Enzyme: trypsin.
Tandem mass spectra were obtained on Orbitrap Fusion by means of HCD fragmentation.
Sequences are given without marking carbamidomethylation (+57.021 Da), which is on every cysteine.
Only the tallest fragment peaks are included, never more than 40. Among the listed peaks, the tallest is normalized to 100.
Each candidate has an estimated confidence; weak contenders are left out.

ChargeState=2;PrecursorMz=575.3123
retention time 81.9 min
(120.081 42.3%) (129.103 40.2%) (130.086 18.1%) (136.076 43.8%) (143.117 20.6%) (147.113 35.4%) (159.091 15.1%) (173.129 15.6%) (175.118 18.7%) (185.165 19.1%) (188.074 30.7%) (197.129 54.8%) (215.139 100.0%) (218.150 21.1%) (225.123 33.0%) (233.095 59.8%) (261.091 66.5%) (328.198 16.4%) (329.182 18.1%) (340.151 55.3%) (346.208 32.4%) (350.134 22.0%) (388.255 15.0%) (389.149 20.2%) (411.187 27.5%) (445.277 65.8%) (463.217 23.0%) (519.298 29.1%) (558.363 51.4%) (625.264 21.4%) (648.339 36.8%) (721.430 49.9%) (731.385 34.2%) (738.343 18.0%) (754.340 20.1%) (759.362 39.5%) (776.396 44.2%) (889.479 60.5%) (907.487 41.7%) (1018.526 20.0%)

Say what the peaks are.
ion	m/z
y1	147.113
y2	218.150
y3	346.208
y4	445.277
y5	558.363
y6	721.430
y8	907.487
y1-H2O	129.103
y1-NH3	130.086
y3-H2O	328.198
y3-NH3	329.182
y8-H2O	889.479
b2-H2O	225.123
b3-H2O	340.151
b4-H2O	411.187
a2	215.139
internal DAY	350.134
internal IDAY	463.217
Y immonium	136.076

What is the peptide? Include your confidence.
EIDAYIVQAK, very strong
Likely co-fragmented peptide: MELQEMQLK, charge 2, m/z 575.29; its peaks: b2 261.091, y3 388.255, y4 519.298, y5 648.339, y6 776.396, y8 1018.526